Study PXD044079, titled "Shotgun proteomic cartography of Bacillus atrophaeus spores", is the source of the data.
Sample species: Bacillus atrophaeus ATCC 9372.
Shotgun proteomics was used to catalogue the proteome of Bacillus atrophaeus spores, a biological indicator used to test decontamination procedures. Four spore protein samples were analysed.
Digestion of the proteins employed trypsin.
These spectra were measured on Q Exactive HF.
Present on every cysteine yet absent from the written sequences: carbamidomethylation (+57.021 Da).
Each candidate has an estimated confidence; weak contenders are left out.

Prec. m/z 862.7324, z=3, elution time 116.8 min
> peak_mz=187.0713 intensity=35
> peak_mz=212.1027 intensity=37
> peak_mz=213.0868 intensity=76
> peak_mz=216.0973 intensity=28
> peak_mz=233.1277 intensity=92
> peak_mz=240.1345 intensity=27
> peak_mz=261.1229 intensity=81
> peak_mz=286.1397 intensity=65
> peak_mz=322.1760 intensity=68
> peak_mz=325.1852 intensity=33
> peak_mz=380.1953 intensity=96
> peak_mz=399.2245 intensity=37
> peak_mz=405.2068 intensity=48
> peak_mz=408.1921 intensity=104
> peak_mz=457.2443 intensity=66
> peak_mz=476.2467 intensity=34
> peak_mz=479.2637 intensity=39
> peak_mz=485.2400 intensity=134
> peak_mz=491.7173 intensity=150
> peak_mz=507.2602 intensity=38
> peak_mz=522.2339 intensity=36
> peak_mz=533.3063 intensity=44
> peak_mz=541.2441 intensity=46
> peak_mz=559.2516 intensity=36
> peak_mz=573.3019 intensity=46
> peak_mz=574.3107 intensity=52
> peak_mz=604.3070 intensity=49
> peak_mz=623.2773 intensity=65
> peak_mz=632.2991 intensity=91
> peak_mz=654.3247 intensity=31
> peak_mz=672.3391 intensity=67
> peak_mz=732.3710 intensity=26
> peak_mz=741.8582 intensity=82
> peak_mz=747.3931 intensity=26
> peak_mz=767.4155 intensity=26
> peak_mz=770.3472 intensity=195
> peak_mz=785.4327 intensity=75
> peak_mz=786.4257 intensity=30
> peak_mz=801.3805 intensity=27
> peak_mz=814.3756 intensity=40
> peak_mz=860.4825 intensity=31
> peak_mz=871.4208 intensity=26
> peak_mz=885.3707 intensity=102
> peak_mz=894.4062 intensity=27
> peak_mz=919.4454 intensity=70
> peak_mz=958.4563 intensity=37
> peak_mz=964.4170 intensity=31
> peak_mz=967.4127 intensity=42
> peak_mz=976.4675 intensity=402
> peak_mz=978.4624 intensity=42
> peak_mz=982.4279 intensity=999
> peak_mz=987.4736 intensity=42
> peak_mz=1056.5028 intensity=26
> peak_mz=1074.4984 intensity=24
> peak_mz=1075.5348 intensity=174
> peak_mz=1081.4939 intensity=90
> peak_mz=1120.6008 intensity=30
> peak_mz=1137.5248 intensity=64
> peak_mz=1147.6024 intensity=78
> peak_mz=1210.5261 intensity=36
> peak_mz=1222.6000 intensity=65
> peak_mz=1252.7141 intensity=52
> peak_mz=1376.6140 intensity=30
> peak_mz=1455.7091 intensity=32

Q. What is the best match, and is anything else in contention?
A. EGVLCLLSDSTNSEVPDFTMSER (very strong, 99%)

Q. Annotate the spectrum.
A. 982.43 [y8+], 770.35 [y6+], 491.72 [y8++], 885.37 [y7+], 1081.49 [y9+], 213.09 [int. PD], 785.43 [b7+], 672.34 [b6+], 623.28 [y5+], 286.14 [b3+], 541.24 [y9++], 987.47 [b9+], 399.22 [b4+], 559.25 [b5+], 1210.53 [y10+], 522.23 [y4+], 187.07 [b2+], 964.42 [y8-H2O+], 654.32 [b6-H2O+], 1376.61 [b13+], 216.10 [int. TN], 1056.50 [b10-H2O+], 767.42 [b7-H2O+], 1074.50 [b10+]

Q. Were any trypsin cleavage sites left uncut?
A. No missed sites.

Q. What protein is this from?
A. Ribonuclease J (rnj, A0ABM5LVU7), residues 187 to 209.